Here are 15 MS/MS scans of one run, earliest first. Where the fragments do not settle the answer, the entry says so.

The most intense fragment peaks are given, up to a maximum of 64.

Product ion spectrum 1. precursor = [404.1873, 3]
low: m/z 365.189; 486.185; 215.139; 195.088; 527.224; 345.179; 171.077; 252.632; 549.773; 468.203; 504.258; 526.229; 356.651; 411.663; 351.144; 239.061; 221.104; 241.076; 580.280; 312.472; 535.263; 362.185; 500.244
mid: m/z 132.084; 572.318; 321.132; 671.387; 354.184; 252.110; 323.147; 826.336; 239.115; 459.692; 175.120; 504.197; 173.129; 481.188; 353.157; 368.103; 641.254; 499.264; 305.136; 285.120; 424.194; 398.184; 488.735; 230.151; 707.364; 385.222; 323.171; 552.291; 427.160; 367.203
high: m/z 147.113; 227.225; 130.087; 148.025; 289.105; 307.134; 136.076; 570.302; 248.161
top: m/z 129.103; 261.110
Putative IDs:
1) [+26.0157]-LC[+45.9877]NTHANHTK, tentative
Fragment matches: y(1)-H2O 129.10 | a(2) 261.11 | y(1) 147.11 | y(1)-NH3 130.09 | b(2) 289.11 | y(5) 570.30 | y(2) 248.16 | b(5) 2+ 321.13 | y(6) 2+ 354.18 | internal-NH 252.11 | internal-HAN 323.15 | b(7) 826.34 | internal-TH 239.12 | b(4) 504.20 | internal-NTH 353.16 | b(5) 641.25 | y(4) 499.26 | internal-NTHA 424.19 | p-H2O 3+ 398.18 | y(2)-H2O 230.15 | y(6) 707.36 | y(3) 385.22 | y(5)-H2O 552.29 | b(4)-H2O 486.19 | y(9)-H2O 2+ 527.22 | y(6)-H2O 2+ 345.18 | b(6) 2+ 356.65 | internal-TH-H2O 221.10

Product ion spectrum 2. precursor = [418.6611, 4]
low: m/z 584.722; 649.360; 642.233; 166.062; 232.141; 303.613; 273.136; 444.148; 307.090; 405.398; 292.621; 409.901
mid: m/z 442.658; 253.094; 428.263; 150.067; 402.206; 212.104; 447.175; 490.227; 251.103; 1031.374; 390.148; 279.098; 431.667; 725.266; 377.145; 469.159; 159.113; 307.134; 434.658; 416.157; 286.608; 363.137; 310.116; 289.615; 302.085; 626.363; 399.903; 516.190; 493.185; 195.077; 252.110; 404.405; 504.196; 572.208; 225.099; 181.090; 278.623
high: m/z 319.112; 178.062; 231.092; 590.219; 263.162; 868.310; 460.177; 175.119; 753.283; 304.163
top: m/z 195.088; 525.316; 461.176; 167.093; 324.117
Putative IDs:
1) GHGHDHYDYEHC[+45.9877]R, good
Fragment matches: b(2) 195.09 | y(3) 461.18 | a(2) 167.09 | y(2) 324.12 | y(3) 2+ 231.09 | y(4) 590.22 | y(6) 868.31 | b(8) 2+ 460.18 | y(1) 175.12 | y(5) 753.28 | internal-HD 253.09 | internal-HGHD 447.18 | internal-YD-CO 251.10 | y(7) 1031.37 | y(8) 3+ 390.15 | internal-YD 279.10 | y(5) 2+ 377.15 | y(6) 2+ 434.66 | internal-DHY 416.16 | y(4)-H2O 2+ 286.61 | internal-GHD 310.12 | y(7) 2+ 516.19 | y(11) 3+ 493.19 | b(3) 252.11 | y(12) 4+ 404.41 | b(5) 504.20 | y(4)-H2O 572.21 | internal-HD-CO 225.10 | y(8) 2+ 584.72 | y(9) 2+ 642.23 | y(3)-NH3 444.15 | y(2)-NH3 307.09

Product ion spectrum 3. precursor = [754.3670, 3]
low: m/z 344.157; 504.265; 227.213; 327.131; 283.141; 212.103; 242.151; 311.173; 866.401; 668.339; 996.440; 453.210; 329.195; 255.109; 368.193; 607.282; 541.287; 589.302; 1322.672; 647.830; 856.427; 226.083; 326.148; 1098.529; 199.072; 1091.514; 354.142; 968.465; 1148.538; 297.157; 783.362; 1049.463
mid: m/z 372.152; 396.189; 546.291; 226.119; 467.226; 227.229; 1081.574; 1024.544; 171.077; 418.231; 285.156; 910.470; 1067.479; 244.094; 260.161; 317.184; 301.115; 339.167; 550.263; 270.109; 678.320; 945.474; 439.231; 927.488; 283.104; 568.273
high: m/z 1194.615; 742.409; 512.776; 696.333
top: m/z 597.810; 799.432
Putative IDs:
1) GDAGAP[Oxidation]GPAGATGAP[Oxidation]GPQGPVGATGP[Oxidation]K, fair
Fragment matches: y(13) 2+ 597.81 | y(9) 799.43 | y(13) 1194.62 | y(8) 742.41 | y(11) 2+ 512.78 | b(5) 372.15 | internal-P[Oxidation]GPQ 396.19 | y(6) 546.29 | internal-PQ 226.12 | internal-P[Oxidation]GPAGA 467.23 | y(12) 1081.57 | y(11) 1024.54 | internal-P[Oxidation]G 171.08 | y(4) 418.23 | y(10)-NH3 910.47 | b(14) 1067.48 | b(3) 244.09 | y(2) 260.16 | y(3) 317.18 | b(4) 301.12 | internal-AP[Oxidation]GP 339.17 | internal-P[Oxidation]GPQGP 550.26 | y(22) 2+ 945.47 | y(10) 927.49 | b(4)-H2O 283.10 | a(5) 344.16 | y(11)-NH3 2+ 504.27 | internal-GPQ 283.14 | y(2)-H2O 242.15 | internal-GPVG 311.17 | b(13) 996.44 | internal-P[Oxidation]GPQG 453.21 | y(12) 2+ 541.29 | y(13)-NH3 2+ 589.30 | y(15) 1322.67 | b(3)-H2O 226.08 | b(5)-H2O 354.14 | internal-PAGA 297.16 | b(14)-H2O 1049.46

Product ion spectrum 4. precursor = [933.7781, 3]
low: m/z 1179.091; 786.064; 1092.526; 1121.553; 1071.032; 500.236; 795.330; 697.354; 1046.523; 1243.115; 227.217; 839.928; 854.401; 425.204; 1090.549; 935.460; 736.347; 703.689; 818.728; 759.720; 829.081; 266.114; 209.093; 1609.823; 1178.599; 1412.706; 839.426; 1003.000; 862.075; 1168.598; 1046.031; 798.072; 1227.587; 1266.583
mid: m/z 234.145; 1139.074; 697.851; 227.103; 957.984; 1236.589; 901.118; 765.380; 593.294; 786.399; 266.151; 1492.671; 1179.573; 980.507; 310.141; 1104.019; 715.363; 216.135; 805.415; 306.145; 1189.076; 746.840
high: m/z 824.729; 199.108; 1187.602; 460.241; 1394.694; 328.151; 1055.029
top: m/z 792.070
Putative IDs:
1) TPEPPAPSSIDSKPESEVRPAS[Phospho]PESK, good
Matched intensity: 64%
Fragment matches: y(23) 3+ 824.73 | b(2) 199.11 | y(23)-H3PO4 2+ 1187.60 | y(4) 460.24 | y(13)-H3PO4 1394.69 | b(3) 328.15 | y(20)-H3PO4 2+ 1055.03 | y(2) 234.15 | y(22)-H3PO4 2+ 1139.07 | y(13)-H3PO4 2+ 697.85 | internal-PE 227.10 | y(23) 2+ 1236.59 | p-H3PO4 3+ 901.12 | b(6) 593.29 | internal-PPA 266.15 | y(13) 1492.67 | b(3)-H2O 310.14 | y(20) 2+ 1104.02 | y(2)-H2O 216.14 | y(15)-H3PO4 2+ 805.42 | y(13) 2+ 746.84 | b(11) 1092.53 | b(22)-H3PO4 2+ 1121.55 | internal-PSSID 500.24 | y(7) 795.33 | y(7)-H3PO4 697.35 | y(15) 2+ 854.40 | b(4) 425.20 | y(21)-H3PO4 2+ 1090.55 | internal-PE-H2O 209.09 | y(15)-H3PO4 1609.82 | b(19) 2+ 1003.00 | y(11)-H3PO4 1168.60 | y(23)-H2O 2+ 1227.59 | y(11) 1266.58

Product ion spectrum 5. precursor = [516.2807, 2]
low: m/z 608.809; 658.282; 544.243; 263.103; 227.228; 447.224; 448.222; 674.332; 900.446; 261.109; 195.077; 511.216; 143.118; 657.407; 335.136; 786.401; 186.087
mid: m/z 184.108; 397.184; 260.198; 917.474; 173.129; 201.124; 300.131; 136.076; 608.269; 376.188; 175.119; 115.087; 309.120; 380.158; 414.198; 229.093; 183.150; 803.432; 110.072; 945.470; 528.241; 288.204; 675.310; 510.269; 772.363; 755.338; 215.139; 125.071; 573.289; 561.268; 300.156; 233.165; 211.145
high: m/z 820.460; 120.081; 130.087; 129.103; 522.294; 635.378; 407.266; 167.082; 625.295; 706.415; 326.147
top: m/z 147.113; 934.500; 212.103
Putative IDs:
1) PNNALDFIK, firm
Matched intensity: 73%
Fragment matches: y(1) 147.11 | y(8) 934.50 | b(2) 212.10 | y(7) 820.46 | immonium F 120.08 | y(1)-NH3 130.09 | y(1)-H2O 129.10 | y(4) 522.29 | y(5) 635.38 | y(3) 407.27 | b(6) 625.30 | y(6) 706.42 | b(3) 326.15 | a(2) 184.11 | b(4) 397.18 | y(2) 260.20 | y(8)-NH3 917.47 | internal-NNA 300.13 | b(6)-NH3 608.27 | internal-LDF 376.19 | b(3)-NH3 309.12 | b(4)-NH3 380.16 | internal-NALD 414.20 | internal-NN 229.09 | y(7)-NH3 803.43 | b(5) 510.27 | b(7) 772.36 | b(7)-NH3 755.34 | internal-ALD 300.16 | internal-DF 263.10 | internal-ALDF 447.22 | b(2)-NH3 195.08 | internal-NA 186.09

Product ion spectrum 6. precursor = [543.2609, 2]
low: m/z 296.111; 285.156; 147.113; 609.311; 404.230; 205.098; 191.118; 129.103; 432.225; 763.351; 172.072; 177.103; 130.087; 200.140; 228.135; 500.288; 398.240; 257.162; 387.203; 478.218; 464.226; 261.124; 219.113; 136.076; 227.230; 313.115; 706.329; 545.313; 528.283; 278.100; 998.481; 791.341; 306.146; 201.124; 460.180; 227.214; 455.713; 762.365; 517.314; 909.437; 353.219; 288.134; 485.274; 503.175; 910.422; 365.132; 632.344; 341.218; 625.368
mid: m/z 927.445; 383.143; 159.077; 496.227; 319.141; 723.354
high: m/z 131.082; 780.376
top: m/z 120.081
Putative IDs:
1) SAFGNILSC[+45.9877]K, good
Fragment matches: immonium F 120.08 | a(2) 131.08 | y(7) 780.38 | y(8) 927.45 | y(3) 383.14 | b(2) 159.08 | y(4) 496.23 | internal-FGN 319.14 | y(6) 723.35 | y(2) 296.11 | internal-GNI 285.16 | y(1) 147.11 | y(5) 609.31 | internal-FG 205.10 | internal-AF-CO 191.12 | y(1)-H2O 129.10 | internal-FGNI 432.23 | y(7)-NH3 763.35 | internal-GN 172.07 | internal-FG-CO 177.10 | y(1)-NH3 130.09 | internal-NI-CO 200.14 | internal-NI 228.14 | internal-GNIL 398.24 | y(4)-H2O 478.22 | y(8) 2+ 464.23 | internal-AF 219.11 | y(6)-NH3 706.33 | y(2)-H2O 278.10 | y(9) 998.48 | b(3) 306.15 | internal-LS 201.12 | b(5)-NH3 460.18 | y(8)-NH3 2+ 455.71 | y(7)-H2O 762.37 | y(8)-H2O 909.44 | b(3)-H2O 288.13 | y(8)-NH3 910.42 | y(3)-H2O 365.13 | internal-NIL 341.22

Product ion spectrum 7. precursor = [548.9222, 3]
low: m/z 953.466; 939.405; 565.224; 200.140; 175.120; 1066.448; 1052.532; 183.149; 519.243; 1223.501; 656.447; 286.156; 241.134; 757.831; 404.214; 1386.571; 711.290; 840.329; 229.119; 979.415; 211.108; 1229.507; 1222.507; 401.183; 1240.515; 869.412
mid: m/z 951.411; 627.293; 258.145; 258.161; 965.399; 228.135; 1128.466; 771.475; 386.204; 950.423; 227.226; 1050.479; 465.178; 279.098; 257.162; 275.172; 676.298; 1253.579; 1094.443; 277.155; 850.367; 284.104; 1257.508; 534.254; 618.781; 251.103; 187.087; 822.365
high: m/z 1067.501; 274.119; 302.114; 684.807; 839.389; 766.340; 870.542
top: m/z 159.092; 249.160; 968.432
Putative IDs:
1) IYDWVEANLDEQK with a sodium ion in place of a proton (+21.982 Da); the site is not settled, good
Fragment matches: immonium W 159.09 | a(2) 249.16 | y(8) 968.43 | y(9) 1067.50 | internal-DW-CO 274.12 | internal-DW 302.11 | y(11) 2+ 684.81 | y(12) 2+ 766.34 | y(8)-NH3 951.41 | y(10) 2+ 627.29 | y(2)-NH3 258.15 | internal-WV-CO 258.16 | internal-NL 228.14 | y(3)-H2O 386.20 | y(8)-H2O 950.42 | y(9)-NH3 1050.48 | internal-YDW 465.18 | internal-YD 279.10 | y(2)-H2O 257.16 | y(2) 275.17 | y(11)-NH3 2+ 676.30 | y(10) 1253.58 | b(2) 277.16 | y(9) 2+ 534.25 | y(10)-NH3 2+ 618.78 | internal-VE[Cation:Na] 251.10 | internal-NL-CO 200.14 | y(4) 519.24 | internal-WV 286.16 | y(12)-NH3 2+ 757.83 | y(3) 404.21 | internal-LD 229.12 | internal-DWV 401.18

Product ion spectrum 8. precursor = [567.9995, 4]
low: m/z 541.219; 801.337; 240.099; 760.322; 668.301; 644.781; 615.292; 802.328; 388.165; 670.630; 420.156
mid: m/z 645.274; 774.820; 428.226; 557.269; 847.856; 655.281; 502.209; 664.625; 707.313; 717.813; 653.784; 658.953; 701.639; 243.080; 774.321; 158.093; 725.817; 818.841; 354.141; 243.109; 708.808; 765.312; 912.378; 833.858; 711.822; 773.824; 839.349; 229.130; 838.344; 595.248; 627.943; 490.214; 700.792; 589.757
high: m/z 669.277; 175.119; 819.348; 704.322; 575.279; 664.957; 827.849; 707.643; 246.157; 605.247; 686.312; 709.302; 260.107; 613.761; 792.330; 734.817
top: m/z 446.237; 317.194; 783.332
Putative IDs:
1) MQQNIADLEQQLDEEEAAR + a calcium ion in place of two protons (+37.947 Da) (site open), good
Fragment matches: y(4) 446.24 | y(3) 317.19 | y(1) 175.12 | y(7) 819.35 | y(6) 704.32 | y(5) 575.28 | y(14) 2+ 827.85 | y(2) 246.16 | y(6)-H2O 686.31 | b(2) 260.11 | y(13) 2+ 792.33 | y(12) 2+ 734.82 | y(4)-H2O 428.23 | y(5)-H2O 557.27 | b(4) 502.21 | b(2)-NH3 243.08 | y(1)-NH3 158.09 | y(12)-H2O 2+ 725.82 | y(14)-H2O 2+ 818.84 | internal-QN 243.11 | y(2)-NH3 229.13 | y(7)-H2O 801.34 | b(5) 615.29 | y(7)-NH3 802.33 | b(3) 388.17

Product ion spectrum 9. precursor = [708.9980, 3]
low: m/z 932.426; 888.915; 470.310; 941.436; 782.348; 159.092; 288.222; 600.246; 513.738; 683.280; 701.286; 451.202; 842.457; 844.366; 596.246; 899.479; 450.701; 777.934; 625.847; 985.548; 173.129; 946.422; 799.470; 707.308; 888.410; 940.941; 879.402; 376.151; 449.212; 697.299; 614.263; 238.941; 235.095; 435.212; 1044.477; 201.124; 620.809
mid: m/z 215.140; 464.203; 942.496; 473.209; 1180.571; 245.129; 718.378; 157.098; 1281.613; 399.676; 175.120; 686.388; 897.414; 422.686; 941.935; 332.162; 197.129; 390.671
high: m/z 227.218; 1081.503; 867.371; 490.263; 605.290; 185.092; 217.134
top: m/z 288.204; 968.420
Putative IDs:
1) FPSPYDHTVITC[+45.9877]LDSDLR, good
Fragment matches: y(2) 288.20 | y(8) 968.42 | y(9) 1081.50 | y(7) 867.37 | y(4) 490.26 | y(5) 605.29 | internal-PS 185.09 | a(2) 217.13 | internal-IT 215.14 | b(8)-H2O 2+ 464.20 | b(8) 2+ 473.21 | y(10) 1180.57 | b(2) 245.13 | y(6) 718.38 | internal-PS-CO 157.10 | y(11) 1281.61 | y(1) 175.12 | y(15) 2+ 897.41 | b(7) 2+ 422.69 | b(3) 332.16 | internal-IT-H2O 197.13 | y(16)-NH3 2+ 932.43 | y(15)-H2O 2+ M+1 888.92 | b(9)-H2O 2+ 513.74 | b(7) 844.37 | internal-TV-CO 173.13 | b(6) 707.31 | y(15)-H2O 2+ 888.41 | internal-PYD 376.15 | internal-PSPYDH 697.30 | internal-PYDHT 614.26 | b(9) 1044.48 | internal-TV 201.12 | b(11)-H2O 2+ 620.81

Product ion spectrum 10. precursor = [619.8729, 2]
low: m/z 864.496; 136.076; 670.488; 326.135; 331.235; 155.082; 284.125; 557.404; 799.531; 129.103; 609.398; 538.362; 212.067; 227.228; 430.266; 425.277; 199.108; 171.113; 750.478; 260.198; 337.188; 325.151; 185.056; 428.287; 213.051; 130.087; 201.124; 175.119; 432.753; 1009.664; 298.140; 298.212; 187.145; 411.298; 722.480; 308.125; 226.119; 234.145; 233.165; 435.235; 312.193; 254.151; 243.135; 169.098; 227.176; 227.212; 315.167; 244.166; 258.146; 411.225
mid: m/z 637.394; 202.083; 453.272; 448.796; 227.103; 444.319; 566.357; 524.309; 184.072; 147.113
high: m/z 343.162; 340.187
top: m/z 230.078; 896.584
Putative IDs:
1) NDIPEILLALK, fair
Fragment matches: b(2) 230.08 | y(8) 896.58 | b(3) 343.16 | internal-IPE 340.19 | internal-PEILLA 637.39 | a(2) 202.08 | internal-IPEI 453.27 | y(8) 2+ 448.80 | internal-PE 227.10 | y(4) 444.32 | internal-PEILL 566.36 | y(1) 147.11 | y(6) 670.49 | b(3)-NH3 326.14 | y(3) 331.24 | y(5) 557.40 | y(7) 799.53 | y(1)-H2O 129.10 | b(2)-H2O 212.07 | internal-PE-CO 199.11 | y(2) 260.20 | b(3)-H2O 325.15 | b(2)-NH3 213.05 | y(1)-NH3 130.09 | y(9) 1009.66 | internal-LLA 298.21 | internal-ILLA 411.30 | internal-EI 243.14 | internal-IL 227.18 | a(3) 315.17

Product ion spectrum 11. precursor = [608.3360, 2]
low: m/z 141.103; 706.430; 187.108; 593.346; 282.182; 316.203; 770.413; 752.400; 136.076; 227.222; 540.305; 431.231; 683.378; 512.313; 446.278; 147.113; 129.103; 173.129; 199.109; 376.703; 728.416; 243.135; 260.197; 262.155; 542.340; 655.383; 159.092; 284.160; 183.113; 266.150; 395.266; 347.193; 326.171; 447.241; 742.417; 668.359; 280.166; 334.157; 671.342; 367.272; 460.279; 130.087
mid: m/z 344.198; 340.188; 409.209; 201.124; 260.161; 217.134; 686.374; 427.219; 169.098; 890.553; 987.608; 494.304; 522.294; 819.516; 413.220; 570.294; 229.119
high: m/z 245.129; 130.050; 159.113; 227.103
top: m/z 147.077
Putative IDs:
1) SVPFVPELSLQ, firm
Matched intensity: 49%; Termini: one end was not made by the enzyme
Fragment matches: y(1) 147.08 | y(1)-NH3 130.05 | a(2) 159.11 | internal-VPF 344.20 | internal-PEL 340.19 | y(2) 260.16 | y(6) 686.37 | internal-PELS 427.22 | b(2)-H2O 169.10 | b(4)-H2O 413.22 | internal-PFVPE 570.29 | b(2) 187.11 | internal-PELSL 540.31 | b(4) 431.23 | internal-PFVPEL 683.38 | y(2)-NH3 243.14 | b(3) 284.16 | b(3)-H2O 266.15 | y(3) 347.19 | internal-VPE 326.17 | y(6)-H2O 668.36 | y(4) 460.28

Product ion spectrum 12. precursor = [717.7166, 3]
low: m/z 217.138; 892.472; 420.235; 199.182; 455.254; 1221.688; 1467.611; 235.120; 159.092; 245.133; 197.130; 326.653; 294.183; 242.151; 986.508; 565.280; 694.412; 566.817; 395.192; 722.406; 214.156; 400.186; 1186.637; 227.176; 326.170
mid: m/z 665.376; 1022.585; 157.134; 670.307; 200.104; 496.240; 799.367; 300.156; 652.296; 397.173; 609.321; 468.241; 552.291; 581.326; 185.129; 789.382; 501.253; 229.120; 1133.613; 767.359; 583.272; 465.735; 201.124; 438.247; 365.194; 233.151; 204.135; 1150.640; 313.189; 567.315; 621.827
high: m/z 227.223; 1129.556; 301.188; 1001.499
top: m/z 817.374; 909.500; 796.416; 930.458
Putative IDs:
1) PPSDVSSFIAQIIMLNHPGK, firm
Matched intensity: 74%; Termini: one end was not made by the enzyme
Fragment matches: b(8) 817.37 | y(8) 909.50 | y(7) 796.42 | b(9) 930.46 | b(11) 1129.56 | y(3) 301.19 | b(10) 1001.50 | y(6) 665.38 | y(9) 1022.59 | internal-IA-CO 157.13 | b(7) 670.31 | internal-AQ 200.10 | b(5) 496.24 | b(8)-H2O 799.37 | b(7)-H2O 652.30 | b(4) 397.17 | y(5) 552.29 | internal-IA 185.13 | a(8) 789.38 | y(10)-NH3 1133.61 | b(6) 583.27 | y(4) 438.25 | internal-LNH 365.19 | y(2) 204.14 | y(10) 1150.64 | internal-IAQ 313.19 | y(10)-NH3 2+ 567.32 | internal-IM-CO 217.14 | y(8)-NH3 892.47 | y(4)-H2O 420.24 | internal-II-CO 199.18 | y(8) 2+ 455.25 | y(11) 1221.69 | internal-HP 235.12 | internal-IM 245.13 | internal-QI 242.15 | internal-QI-CO 214.16 | internal-II 227.18

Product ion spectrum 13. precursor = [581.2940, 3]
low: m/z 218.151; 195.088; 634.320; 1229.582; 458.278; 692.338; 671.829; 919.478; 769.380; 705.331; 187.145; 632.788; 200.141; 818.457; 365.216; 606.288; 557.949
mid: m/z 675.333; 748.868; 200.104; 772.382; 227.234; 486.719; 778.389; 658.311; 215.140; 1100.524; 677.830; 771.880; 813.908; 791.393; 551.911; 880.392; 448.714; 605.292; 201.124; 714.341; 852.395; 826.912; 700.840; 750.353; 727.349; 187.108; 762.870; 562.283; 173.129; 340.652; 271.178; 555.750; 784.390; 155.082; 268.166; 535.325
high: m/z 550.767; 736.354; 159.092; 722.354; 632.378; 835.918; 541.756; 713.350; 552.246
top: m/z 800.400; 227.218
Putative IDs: unknown

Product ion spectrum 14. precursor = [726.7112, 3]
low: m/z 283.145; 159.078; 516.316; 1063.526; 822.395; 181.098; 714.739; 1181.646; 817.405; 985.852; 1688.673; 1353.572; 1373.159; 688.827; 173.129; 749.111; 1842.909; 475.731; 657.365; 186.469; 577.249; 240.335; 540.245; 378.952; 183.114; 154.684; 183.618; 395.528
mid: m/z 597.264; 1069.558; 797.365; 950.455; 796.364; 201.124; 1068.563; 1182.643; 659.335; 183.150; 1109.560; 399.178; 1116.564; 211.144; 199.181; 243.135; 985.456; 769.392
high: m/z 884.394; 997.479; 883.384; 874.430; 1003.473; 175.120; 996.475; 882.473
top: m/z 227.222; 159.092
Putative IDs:
1) LPPTLTMQWLLSAQGSYDR picked at isotope +1, firm
Matched intensity: 49%
Fragment matches: immonium W 159.09 | y(8) M+1 884.39 | y(9) M+1 997.48 | y(8) 883.38 | y(1) 175.12 | y(9) 996.48 | b(8) 882.47 | y(5) 597.26 | b(9) M+1 1069.56 | y(7) M+1 797.37 | y(7) 796.36 | b(9) 1068.56 | b(10) M+1 1182.64 | a(2) 183.15 | y(10) 1109.56 | b(2) 211.14 | b(10) 1181.65 | y(4) 540.25

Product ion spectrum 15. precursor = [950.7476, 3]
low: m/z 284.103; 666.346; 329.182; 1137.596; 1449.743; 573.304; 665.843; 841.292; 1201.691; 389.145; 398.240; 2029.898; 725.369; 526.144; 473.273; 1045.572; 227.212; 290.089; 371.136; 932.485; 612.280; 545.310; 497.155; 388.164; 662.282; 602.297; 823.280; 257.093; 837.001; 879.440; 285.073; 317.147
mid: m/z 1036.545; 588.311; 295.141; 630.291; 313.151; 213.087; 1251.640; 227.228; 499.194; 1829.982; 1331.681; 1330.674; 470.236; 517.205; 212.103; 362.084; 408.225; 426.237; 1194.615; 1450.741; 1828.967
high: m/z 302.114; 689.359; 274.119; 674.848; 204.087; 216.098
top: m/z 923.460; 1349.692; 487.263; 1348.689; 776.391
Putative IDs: not identified

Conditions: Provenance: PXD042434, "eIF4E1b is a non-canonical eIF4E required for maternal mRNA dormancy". This sample is of Danio rerio origin. Protease for the digest: trypsin. The method of fragmentation was HCD.